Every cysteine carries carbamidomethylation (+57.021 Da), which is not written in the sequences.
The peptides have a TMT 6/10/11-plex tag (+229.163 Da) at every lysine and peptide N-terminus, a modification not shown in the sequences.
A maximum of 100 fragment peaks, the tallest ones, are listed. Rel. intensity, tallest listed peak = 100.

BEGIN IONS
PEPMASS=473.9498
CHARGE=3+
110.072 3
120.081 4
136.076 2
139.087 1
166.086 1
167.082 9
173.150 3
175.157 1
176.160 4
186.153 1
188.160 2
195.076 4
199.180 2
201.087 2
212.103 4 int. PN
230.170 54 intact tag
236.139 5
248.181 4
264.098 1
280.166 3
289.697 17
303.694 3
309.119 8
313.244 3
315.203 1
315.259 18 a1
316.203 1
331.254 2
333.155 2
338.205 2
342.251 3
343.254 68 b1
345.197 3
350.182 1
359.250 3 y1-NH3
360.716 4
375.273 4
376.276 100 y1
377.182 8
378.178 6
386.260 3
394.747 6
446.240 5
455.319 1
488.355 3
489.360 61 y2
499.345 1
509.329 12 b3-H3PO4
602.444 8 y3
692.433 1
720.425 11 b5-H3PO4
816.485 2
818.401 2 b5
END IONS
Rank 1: IPS[+79.9663]PNILK
Probability: 99%
Close rivals: nothing close
Mods: phosphorylation on S3; Elemental formula: C57[13C]8H113N12[15N]2O18P; Precursor error: -2.0 ppm; Share of listed intensity explained: 70%; Order not shown by the fragments: P2-N5

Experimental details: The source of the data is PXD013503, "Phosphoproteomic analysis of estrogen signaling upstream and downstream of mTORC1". The sample was sourced from Homo sapiens. The sample: strain: MCF-7; material: cells; mixed conditions: estrogen; estrogen plus rapamycin. Mass spectrometer: Q Exactive.